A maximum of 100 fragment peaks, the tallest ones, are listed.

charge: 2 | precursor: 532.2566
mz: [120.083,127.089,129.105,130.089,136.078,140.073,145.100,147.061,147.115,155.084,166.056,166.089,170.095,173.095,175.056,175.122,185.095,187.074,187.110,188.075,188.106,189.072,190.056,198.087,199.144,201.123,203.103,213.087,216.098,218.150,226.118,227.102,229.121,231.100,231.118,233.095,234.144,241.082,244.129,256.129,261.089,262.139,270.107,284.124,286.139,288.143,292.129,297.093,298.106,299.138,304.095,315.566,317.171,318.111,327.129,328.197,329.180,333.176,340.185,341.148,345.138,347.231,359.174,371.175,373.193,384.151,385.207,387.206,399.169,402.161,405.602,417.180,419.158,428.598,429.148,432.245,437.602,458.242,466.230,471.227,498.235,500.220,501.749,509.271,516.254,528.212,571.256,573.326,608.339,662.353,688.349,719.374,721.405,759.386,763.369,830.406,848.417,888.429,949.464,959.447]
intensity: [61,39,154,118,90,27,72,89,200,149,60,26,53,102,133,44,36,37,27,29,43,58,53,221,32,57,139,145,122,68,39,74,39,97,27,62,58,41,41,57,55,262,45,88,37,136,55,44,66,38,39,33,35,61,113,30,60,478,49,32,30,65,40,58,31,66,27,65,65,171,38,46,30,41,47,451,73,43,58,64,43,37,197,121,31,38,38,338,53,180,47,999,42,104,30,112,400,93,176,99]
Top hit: [+43.0058]-ATEGMVVADK (0.99)
Formula: C43H74N12O17S
Theoretical neutral mass: 1062.5016 Da
Precursor error: -2.7 ppm
Matched intensity: 44%
Cleavages seen: 7 of 9
Protein match: Proteasome subunit beta type-7 (PSMB7, Q99436)
Residues: 63-72
Organism: Homo sapiens
Observed mass: 1062.499 Da
Annotated peaks: 262.14 = y2, 333.18 = y3, 432.25 = y4, 662.35 = y6, 719.37 = y7, 848.42 = y8, 949.46 = y9, 216.10 = b2, 345.14 = b3, 402.16 = b4, 244.13 = y2-H2O, 830.41 = y8-H2O, 466.23 = y9-H2O^2, 198.09 = b2-H2O, 327.13 = b3-H2O, 384.15 = b4-H2O, 199.14 = internal VV, 231.12 = internal MV, 286.14 = internal VAD, 318.11 = internal EGM, 385.21 = internal VVAD, 387.21 = internal GMVV, 417.18 = internal EGMV, 419.16 = internal TEGM

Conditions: The sample under study is from Homo sapiens. Sample details: run type: fraction series; strain: HEK293; material: cells; dose: 250 µg peptide; fraction: 01. The protease used was trypsin. Fragmentation type: HCD.